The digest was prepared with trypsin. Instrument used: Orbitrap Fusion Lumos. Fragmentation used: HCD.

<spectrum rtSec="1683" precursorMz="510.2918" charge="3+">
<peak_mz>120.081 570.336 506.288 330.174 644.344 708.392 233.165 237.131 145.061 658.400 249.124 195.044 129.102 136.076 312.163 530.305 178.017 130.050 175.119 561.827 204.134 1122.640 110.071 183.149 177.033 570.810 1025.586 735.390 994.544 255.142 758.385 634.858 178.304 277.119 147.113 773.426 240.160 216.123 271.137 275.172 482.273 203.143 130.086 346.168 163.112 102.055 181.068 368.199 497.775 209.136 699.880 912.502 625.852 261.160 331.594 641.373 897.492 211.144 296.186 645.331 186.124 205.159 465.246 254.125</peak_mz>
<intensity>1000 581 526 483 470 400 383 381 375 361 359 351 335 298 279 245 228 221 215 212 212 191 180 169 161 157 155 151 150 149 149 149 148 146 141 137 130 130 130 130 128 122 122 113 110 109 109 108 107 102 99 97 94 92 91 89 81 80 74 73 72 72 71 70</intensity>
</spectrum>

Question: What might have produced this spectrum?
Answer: IFEPLRDNRLAGK
Confidence: 0.99
Other candidates: none

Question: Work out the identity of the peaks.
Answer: 120.081 = immonium F, 570.336 = y10++, 708.392 = y12++, 233.165 = a2, 658.400 = y6, 129.102 = y1-H2O, 561.827 = y10-NH3++, 204.134 = y2, 1122.640 = y10-NH3, 1025.586 = y9-NH3, 634.858 = y11++, 147.113 = y1, 773.426 = y7, 275.172 = y3, 482.273 = PLRD internal, 130.086 = y1-NH3, 102.055 = immonium E, 699.880 = y12-NH3++, 912.502 = y8-NH3, 625.852 = y11-H2O++, 261.160 = b2, 641.373 = y6-NH3, 186.124 = y2-H2O

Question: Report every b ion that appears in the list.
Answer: b2.

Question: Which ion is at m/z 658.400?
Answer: m/z 658.400 represents y6, namely the last 6 residues (NRLAGK), charge 1+.